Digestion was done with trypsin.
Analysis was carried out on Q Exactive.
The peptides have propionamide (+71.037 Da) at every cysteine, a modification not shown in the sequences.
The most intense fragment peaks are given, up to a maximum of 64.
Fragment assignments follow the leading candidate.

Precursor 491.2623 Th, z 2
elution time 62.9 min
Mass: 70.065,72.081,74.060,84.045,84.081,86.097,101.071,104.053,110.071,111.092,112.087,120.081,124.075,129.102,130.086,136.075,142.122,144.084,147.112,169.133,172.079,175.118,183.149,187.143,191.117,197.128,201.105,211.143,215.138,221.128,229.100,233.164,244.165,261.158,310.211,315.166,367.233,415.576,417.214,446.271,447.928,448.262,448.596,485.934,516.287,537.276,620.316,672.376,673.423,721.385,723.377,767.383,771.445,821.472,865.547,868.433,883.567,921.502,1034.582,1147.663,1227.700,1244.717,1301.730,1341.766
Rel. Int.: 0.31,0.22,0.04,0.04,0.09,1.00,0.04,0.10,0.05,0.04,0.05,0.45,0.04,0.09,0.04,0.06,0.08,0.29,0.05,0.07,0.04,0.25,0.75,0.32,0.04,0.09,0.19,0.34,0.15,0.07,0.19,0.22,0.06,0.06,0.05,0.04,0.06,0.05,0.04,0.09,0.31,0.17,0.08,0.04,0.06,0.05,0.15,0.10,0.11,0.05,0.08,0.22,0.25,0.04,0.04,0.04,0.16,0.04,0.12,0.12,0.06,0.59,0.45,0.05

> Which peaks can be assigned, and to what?
175.118 y1 +R; 446.271 y4 +TGI; 620.316 y5 +C; 767.383 y6 +F; 868.433 y7 +T; 215.138 b2 +IT; 197.128 b2-H2O; 187.143 a2; 74.060 imm. T; 86.097 imm. L/I; 112.087 imm. R-NH3; 120.081 imm. F

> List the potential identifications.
{"ITFCTGIR": "99%"}

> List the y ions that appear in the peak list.
y1, y4, y5, y6 and y7.

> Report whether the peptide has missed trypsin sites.
No.

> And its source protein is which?
26S proteasome non-ATPase regulatory subunit 4 (PSMD4, P55036), residues 84 to 91.

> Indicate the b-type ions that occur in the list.
b2.